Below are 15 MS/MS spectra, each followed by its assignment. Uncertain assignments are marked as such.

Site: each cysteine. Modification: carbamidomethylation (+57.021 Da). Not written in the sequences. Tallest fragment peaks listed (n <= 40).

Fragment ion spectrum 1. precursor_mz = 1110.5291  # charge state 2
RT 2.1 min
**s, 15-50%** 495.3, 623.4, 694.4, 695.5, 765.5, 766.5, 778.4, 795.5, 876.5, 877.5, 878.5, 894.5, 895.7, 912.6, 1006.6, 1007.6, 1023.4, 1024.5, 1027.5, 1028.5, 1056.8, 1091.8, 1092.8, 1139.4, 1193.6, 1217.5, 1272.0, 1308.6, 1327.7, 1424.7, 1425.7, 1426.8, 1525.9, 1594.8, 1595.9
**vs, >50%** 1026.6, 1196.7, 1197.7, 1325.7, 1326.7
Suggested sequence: NTDFFGLVEGLNFAAQYQGK via the M+1 peak
Estimated probability: 65%
Could also be: NTDFFGLVEGLN[Deamidated]FAAQYQGK, probability 20%
Assigned peaks under the best match: y4 (495.3), y5 (623.4), y6 (694.4), y6 isotope (695.5), y7 (765.5), y7 isotope (766.5), b7-NH3 (778.4), b7 (795.5), b8-H2O (876.5), b8-NH3 (877.5), b8-NH3 isotope (878.5), b8 (894.5), b8 isotope (895.7), y8 (912.6), b9-NH3 (1006.6), b9 (1023.4), y9 (1026.6), y9 isotope (1027.5), b11 (1193.6), y11 (1196.7), y11 isotope (1197.7), y12-NH3 (1308.6), y12 (1325.7), y12 isotope (1326.7), y13 (1424.7), y13 isotope (1425.7), b14 (1525.9), y15 (1594.8), y15 isotope (1595.9)

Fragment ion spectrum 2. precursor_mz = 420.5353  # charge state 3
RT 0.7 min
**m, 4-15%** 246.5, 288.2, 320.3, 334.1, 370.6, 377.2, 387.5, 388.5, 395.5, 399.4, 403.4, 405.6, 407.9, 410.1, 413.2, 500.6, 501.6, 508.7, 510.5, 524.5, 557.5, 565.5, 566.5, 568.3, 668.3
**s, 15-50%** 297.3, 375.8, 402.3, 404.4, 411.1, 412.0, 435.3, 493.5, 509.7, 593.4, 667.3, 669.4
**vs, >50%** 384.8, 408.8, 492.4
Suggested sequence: EHN[Deamidated]ADVTGFIR
Estimated probability: 90%
Mass error: -8.0 ppm
Intensity explained: 46%
Bond coverage: 5 of 10
Assigned peaks: y4++ (246.5), y2 (288.2), y5++ (297.3), b7-H2O++ (375.8), b7++ (384.8), y7++ or b8-H2O++ (404.4), y3 (435.3), y4 (492.4), y4 isotope (493.5), b5 (568.3), y5 (593.4), b6 (667.3), b6 isotope (668.3)

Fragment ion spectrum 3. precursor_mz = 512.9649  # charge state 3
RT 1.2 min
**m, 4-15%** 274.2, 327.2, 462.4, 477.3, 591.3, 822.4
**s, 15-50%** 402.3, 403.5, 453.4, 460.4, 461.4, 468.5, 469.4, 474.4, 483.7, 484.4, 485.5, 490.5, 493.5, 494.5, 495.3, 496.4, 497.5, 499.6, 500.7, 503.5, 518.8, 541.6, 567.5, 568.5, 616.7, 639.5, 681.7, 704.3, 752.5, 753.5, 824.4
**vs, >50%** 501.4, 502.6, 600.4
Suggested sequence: HLP[Oxidation]LPSYLVVQVR
Estimated probability: 25%
Could also be: HLPLP[Oxidation]SYLVVQVR, probability 25%; H[Oxidation]LPLPSYLVVQVR, probability 20%
Assigned peaks under the best match: y2 (274.2), y3 (402.3), b8++ (469.4), b4 (477.3), y4-NH3 (484.4), y4 (501.4), b9++ (518.8), y5 (600.4), b7 (824.4)

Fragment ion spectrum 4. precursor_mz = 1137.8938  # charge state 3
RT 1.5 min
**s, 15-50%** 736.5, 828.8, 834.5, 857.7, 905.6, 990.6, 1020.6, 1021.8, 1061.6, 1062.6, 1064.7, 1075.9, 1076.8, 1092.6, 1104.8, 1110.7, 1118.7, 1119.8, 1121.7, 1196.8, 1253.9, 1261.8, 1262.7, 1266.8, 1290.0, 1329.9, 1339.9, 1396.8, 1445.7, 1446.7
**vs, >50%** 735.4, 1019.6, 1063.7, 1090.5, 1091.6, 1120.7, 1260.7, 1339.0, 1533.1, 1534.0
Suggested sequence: TPGHPEVGYTAGVETTTGPLGQGIANAVGM[Oxidation]AIAEK via the M+1 peak
Estimated probability: 75%
Could also be: TPGHPEVGYTAGVETTTGPLGQGIAN[Deamidated]AVGM[Oxidation]AIAEK, probability 5%; TPGHPEVGYTAGVETTTGPLGQ[Deamidated]GIANAVGM[Oxidation]AIAEK, probability 5%
Assigned peaks under the best match: y7 (735.4), y7 isotope (736.5), y17++ (828.8), y8 (834.5), y9 (905.6), y10 (1019.6), y10 isotope (1020.6), b22++ (1075.9), y11 (1090.5), y11 isotope (1091.6), b23++ (1104.8), b11 (1110.7), b25++ (1196.8), b26++ (1253.9), y13 (1260.7), y13 isotope (1261.8), b13 (1266.8), b28-H2O++ (1329.9), b28++ (1339.0), y29++ (1396.8), y15 (1445.7), y15 isotope (1446.7), b32++ (1533.1)

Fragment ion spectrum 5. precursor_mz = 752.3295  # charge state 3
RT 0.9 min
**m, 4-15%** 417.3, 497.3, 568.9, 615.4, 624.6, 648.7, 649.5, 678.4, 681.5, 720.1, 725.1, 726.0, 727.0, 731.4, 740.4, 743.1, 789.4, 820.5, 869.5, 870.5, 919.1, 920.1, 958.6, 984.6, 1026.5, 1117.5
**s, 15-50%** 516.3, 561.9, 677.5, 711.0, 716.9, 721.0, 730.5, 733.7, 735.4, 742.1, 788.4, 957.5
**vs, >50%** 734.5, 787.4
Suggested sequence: M[Oxidation]H[Oxidation]VHDENNECGIGDVVEIR
Estimated probability: 30%
Could also be: M[Oxidation]HVH[Oxidation]DENNECGIGDVVEIR, probability 30%; MH[Oxidation]VH[Oxidation]DENNECGIGDVVEIR, probability 5%
Assigned peaks under the best match: y3 (417.3), y4 (516.3), y5 (615.4), y6 (730.5), y6 isotope (731.4), b12++ (734.5), y7 (787.4), y7 isotope (788.4), y9 (957.5), y9 isotope (958.6), b17++ (984.6), y10 (1117.5)

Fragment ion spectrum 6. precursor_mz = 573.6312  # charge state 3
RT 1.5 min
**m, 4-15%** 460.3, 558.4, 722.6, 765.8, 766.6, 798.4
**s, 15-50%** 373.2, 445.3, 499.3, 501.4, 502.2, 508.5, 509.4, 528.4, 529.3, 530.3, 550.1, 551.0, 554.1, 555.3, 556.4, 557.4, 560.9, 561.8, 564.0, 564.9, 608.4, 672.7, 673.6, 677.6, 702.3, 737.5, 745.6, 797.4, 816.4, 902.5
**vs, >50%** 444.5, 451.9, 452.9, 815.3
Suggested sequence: GESVESLIP[Oxidation]EAFAVVR
Estimated probability: 35%
Assigned peaks: y3 or b4 (373.2), y4 (444.5), y8++ (452.9), b5 (502.2), b10++ (529.3), b7 (702.3), b8 (815.3), b8 isotope (816.4)

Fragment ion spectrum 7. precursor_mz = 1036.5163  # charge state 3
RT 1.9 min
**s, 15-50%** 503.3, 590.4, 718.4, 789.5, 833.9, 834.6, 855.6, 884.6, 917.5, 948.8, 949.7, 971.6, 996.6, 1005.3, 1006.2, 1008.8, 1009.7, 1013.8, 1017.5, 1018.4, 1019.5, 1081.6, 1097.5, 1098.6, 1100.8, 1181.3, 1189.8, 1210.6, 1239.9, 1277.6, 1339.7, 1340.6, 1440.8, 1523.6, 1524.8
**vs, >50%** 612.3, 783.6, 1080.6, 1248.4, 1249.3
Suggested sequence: ELGSN[Ammonia-loss]EPFQLLETTPQFIYQAQSGLTGR
Estimated probability: 20%
Could also be: ELGSNEPFQ[Ammonia-loss]LLETTPQFIYQAQSGLTGR, probability 15%
Assigned peaks under the best match: y5 (503.3), y6 (590.4), y7 (718.4), y14++ (783.6), y8 (789.5), y15++ (833.9), y16++ or b16++ (884.6), y9 (917.5), y18-H2O++ (996.6), y10 (1080.6), y22++ (1248.4)

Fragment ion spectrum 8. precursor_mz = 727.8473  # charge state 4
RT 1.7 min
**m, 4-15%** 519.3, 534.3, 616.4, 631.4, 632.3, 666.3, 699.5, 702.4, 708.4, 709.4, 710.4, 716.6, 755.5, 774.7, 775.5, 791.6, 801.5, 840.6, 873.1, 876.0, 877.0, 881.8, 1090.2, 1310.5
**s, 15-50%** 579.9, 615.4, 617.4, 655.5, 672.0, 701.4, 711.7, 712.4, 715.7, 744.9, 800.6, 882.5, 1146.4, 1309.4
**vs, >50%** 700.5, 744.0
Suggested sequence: FAIIDAVN[Deamidated]GDEYLSGLAECFHLPEAR
Estimated probability: 80%
Assigned peaks: y14+++ (534.3), y9++ (579.9), y10++ (615.4), b6 (631.4), b12++ (655.5), y11++ (672.0), y12++ (700.5), b13++ (711.7), y13++ (744.0), b14++ (755.5), y14-H2O++ (791.6), y14++ (800.6), b16++ (840.6), y15-H2O++ (873.1), b17++ (876.0), y15++ (881.8), y19++ (1090.2), b11 (1146.4), b12 (1309.4), b12 isotope (1310.5)

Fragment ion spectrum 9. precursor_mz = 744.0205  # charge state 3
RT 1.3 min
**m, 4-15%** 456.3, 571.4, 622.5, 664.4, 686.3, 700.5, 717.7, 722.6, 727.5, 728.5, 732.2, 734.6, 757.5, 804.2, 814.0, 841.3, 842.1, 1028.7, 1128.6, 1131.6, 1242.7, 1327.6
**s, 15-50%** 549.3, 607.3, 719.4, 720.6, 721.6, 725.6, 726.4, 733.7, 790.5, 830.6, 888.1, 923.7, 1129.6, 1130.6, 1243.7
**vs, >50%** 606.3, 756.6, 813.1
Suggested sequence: GDVLADGPSTDLGELALGQN[Deamidated]MR
Estimated probability: 45%
Could also be: GDVLADGPSTDLGELALGQ[Deamidated]NMR, probability 40%
Assigned peaks under the best match: b5 (456.3), y4 (549.3), b6 (571.4), y5 (606.3), y5 isotope (607.3), b14++ (664.4), y6 (719.4), b8 (725.6), b16++ (756.6), y7 (790.5), b17-H2O++ (804.2), b17++ (813.1), y16++ (830.6), y17++ (888.1), y18++ (923.7), b21++ (1028.7), b14 (1327.6)

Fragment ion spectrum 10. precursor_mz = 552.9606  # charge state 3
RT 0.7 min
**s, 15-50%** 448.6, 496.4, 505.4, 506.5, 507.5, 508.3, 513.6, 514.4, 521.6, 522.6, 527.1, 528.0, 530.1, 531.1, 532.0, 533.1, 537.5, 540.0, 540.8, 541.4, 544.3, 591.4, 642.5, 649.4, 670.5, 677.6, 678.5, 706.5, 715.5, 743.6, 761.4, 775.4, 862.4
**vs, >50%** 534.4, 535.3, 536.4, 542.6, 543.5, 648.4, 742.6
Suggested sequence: VKPN[Deamidated]QQVTIIDSEGK
Estimated probability: 30%
Could also be: VKPNQ[Deamidated]QVTIIDSEGK, probability 25%; VKPNQQ[Deamidated]VTIIDSEGK, probability 20%
Assigned peaks under the best match: b9++ (505.4), y5 (535.3), y6 (648.4), y6 isotope (649.4), y13++ (715.5), y7 (761.4), y8 (862.4)

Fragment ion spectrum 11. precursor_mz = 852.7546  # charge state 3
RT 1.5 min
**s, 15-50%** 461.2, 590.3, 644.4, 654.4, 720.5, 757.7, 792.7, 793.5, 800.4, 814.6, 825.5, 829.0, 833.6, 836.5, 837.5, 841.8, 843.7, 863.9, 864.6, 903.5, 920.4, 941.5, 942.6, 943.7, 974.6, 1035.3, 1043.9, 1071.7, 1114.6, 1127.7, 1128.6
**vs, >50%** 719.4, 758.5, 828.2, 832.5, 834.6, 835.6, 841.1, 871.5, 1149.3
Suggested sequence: ANDGISIAQTTEGALNEINNNLQR
Estimated probability: 90%
Mass error: -6.1 ppm
Intensity explained: 22%
Bond coverage: 7 of 23
Assigned peaks: y5 (644.4), b7-NH3 (654.4), y6 (758.5), b17++ (843.7), y7 (871.5), y17++ (943.7), y19++ (1043.9), y9 (1114.6), b22++ (1127.7)

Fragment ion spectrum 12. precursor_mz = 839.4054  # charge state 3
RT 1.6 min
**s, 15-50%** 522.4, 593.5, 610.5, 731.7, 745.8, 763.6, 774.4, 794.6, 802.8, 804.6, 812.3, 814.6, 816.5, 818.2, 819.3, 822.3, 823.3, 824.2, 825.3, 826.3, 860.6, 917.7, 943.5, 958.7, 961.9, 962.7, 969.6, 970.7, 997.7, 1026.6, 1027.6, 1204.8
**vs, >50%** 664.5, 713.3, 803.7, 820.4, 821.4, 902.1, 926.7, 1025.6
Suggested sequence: DKQDLIFGCEQGVDFVAASFIR via the M+1 peak
Estimated probability: 75%
Could also be: DKQDLIFGCEQ[Deamidated]GVDFVAASFIR, probability 15%
Assigned peaks under the best match: y4 (522.4), y5 (593.5), y6 (664.5), y7 (763.6), b14++ (803.7), b7 (860.6), y16++ (902.1), b8 or b16-H2O++ (917.7), b16++ (926.7), y17++ (958.7), b18++ (997.7), y9 (1025.6), y9 isotope (1026.6)

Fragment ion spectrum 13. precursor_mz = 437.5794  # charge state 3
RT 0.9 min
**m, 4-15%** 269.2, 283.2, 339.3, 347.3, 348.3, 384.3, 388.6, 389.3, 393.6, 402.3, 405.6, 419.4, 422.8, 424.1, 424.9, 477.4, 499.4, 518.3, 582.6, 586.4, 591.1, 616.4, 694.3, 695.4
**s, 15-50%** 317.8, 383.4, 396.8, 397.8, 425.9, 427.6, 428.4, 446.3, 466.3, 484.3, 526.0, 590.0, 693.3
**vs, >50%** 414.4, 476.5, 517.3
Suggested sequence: [Delta:H(2)C(2)]-VGTVTPNVAEAVK
Estimated probability: 35%
Assigned peaks: y8++ (414.4), b9-H2O++ (424.1), y4 (446.3), b5-H2O (466.3), b5 (484.3), y5 (517.3), y5 isotope (518.3), y6 (616.4), b7 (695.4)

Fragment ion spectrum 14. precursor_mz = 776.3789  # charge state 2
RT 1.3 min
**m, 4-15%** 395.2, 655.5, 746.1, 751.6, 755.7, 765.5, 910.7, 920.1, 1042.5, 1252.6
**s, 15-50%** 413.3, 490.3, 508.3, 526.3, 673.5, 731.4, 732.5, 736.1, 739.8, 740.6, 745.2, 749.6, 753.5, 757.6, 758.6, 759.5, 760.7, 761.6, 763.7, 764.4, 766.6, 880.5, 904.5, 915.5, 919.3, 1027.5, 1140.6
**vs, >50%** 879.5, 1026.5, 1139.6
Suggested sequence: [Acetyl]-EQIIFPEIDYDK
Estimated probability: 30%
Assigned peaks: b3-H2O (395.2), b3 (413.3), b4-H2O (508.3), b4 (526.3), b5-H2O (655.5), b5 (673.5), b6-NH3 (753.5), y6-H2O (764.4), y6-H2O isotope (765.5), y7 (879.5), y7 isotope (880.5), y8 (1026.5), y8 isotope (1027.5), y9 (1139.6), y9 isotope (1140.6), y10 (1252.6)

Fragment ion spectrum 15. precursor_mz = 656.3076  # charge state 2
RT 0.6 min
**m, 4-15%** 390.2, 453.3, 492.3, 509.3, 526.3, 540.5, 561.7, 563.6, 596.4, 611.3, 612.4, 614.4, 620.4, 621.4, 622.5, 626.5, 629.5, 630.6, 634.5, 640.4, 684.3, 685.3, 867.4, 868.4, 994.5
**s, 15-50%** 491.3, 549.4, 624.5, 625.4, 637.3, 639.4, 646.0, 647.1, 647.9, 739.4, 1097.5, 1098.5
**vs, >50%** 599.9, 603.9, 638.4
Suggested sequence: ITN[Deamidated]DQTFTTNR
Estimated probability: 70%
Could also be: ITNDQ[Deamidated]TFTTNR, probability 25%
Assigned peaks under the best match: y3 (390.2), y4 (491.3), y4 isotope (492.3), y9-H2O++ (540.5), y9++ (549.4), y10++ (599.9), y5-H2O (620.4), y5 (638.4), y5 isotope (639.4), precursor-H2O++ (647.1), y6 (739.4), y7 (867.4), y7 isotope (868.4), y9 (1097.5), y9 isotope (1098.5)

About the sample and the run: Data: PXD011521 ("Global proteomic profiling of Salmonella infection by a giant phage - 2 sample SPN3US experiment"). The proteins had been digested by trypsin. Spectra were acquired on LTQ Orbitrap Velos. Fragments were measured at unit resolution, so match them within 0.5 m/z.